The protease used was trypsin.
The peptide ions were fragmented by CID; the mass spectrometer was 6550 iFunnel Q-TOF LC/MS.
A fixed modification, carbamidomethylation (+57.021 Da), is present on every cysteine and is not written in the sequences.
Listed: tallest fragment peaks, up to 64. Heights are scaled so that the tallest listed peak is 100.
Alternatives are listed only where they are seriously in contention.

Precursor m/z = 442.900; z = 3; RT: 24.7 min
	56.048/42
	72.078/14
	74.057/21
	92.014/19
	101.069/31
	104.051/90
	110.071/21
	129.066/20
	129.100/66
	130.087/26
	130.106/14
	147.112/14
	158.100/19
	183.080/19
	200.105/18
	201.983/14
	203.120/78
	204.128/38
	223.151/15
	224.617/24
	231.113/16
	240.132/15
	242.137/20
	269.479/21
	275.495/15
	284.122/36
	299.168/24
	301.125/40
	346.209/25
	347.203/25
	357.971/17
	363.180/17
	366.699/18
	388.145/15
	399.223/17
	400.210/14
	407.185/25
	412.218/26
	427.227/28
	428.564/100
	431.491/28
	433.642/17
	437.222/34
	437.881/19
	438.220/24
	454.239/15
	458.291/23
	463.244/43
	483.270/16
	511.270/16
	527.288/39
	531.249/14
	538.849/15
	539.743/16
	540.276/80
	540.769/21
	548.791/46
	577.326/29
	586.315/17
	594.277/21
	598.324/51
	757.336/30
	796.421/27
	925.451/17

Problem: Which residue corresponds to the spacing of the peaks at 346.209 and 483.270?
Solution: Observed 137.061, residue mass 137.059, matched to histidine (H).

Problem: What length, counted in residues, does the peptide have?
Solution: Residue count: 11.

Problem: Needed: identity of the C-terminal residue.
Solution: K = lysine.

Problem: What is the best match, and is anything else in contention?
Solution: MVK[+43.0058]EAELHAQK (highly likely, 90%)

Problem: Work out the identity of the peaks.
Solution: Imm-V = 72.08, Imm-M = 104.05, Imm-H = 110.07, y1-NH3 = 130.09, y1 = 147.11, a2 = 203.12, b2 = 231.11, y4(2+) = 242.14, y3 = 346.21, precursor-NH3(3+) = 437.22, y8-H2O(2+) = 454.24, y8(2+) = 463.24, y4 = 483.27, y9-NH3(2+) = 540.28, y9(2+) = 548.79, y10(2+) = 598.32, y7 = 796.42

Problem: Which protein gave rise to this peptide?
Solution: Heat shock 70 kDa protein, mitochondrial (L484_014800, W9SKK5, Morus notabilis), residues 553 to 563.